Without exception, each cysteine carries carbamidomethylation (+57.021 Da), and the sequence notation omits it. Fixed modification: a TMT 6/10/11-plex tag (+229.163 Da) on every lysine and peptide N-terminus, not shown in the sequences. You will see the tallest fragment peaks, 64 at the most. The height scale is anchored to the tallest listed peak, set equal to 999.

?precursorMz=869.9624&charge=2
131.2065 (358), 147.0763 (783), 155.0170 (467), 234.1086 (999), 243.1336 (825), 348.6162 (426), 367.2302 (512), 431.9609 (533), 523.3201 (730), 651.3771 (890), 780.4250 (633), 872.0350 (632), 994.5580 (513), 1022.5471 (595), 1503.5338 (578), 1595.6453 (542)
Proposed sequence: HGVQELEIELQSQ
Match probability: 0.99
Could also be: none close
Modified residues: only the fixed ones | Intensity explained: 65% | Bond coverage: 7 of 12 | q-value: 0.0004 | From protein: Keratin, type I cytoskeletal 9 (KRT9, P35527) | Protein positions: 375-387 | Protein's organism: Homo sapiens | Cleavage: one end was not made by the enzyme | Order not fixed by the main ion series: G2-V3, L6-E7, I8-Q11
Fragment matches:
m/z 234.1086: y2
m/z 651.3771: b4
m/z 243.1336: internal EL
m/z 147.0763: y1
m/z 523.3201: b3
m/z 780.4250: b5
m/z 1022.5471: b7
m/z 994.5580: a7
m/z 367.2302: b1

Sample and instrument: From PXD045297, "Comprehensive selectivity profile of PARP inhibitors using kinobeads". Species: Homo sapiens. Experimental condition: material: lysate mix of HEK293, K-562, HepG2 cells and placenta; method: kinobeads pull-down, TMT labelled. Protein cleavage by trypsin.